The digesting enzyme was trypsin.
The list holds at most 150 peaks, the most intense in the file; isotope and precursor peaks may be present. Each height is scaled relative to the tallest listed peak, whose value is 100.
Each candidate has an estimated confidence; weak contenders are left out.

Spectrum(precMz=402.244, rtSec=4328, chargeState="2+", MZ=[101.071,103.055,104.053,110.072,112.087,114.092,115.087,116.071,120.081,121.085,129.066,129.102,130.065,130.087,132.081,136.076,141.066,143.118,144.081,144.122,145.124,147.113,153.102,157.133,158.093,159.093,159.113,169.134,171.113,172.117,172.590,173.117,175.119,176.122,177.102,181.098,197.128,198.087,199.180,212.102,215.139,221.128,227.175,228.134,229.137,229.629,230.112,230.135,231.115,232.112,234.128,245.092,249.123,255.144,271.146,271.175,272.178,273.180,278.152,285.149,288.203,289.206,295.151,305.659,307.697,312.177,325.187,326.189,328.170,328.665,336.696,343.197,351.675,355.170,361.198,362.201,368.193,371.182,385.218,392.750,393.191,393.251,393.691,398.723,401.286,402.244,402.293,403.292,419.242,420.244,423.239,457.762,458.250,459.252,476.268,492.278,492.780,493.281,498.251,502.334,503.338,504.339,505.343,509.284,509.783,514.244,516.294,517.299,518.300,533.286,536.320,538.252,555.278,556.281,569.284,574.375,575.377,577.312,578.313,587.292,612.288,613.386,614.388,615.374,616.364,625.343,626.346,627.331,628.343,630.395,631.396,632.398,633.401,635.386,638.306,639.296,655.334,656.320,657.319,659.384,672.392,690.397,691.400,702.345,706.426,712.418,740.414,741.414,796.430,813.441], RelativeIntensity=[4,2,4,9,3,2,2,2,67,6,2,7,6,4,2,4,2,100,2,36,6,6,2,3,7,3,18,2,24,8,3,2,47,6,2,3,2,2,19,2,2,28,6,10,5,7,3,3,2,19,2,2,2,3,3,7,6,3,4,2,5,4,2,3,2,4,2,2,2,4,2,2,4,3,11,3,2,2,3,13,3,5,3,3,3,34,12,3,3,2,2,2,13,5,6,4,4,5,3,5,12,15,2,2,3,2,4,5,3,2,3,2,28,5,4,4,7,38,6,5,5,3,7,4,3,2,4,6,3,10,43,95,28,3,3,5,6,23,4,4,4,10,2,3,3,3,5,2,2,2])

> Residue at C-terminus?
Arginine (R)

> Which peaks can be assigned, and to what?
y1 175.119; y2 288.203; y3 419.242; y4 476.268; y5 577.312; y6 690.397; b2 227.175; y1-NH3 158.093; y2-NH3 271.175; y6-H2O 672.392; y6-H2O++ 336.696; a2 199.180; precursor++ 402.244; imm. M 104.053; imm. R-NH3 112.087; y1 isotope 176.122; y5 isotope 578.313; y6 isotope 691.400

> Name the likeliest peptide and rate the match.
ILTGMLR
Confidence: very strong, 98%
Likely also present: GLGATLLR [z=2] - b2 171.113; b3 228.134; y3 401.286; y4 502.334; y6 630.395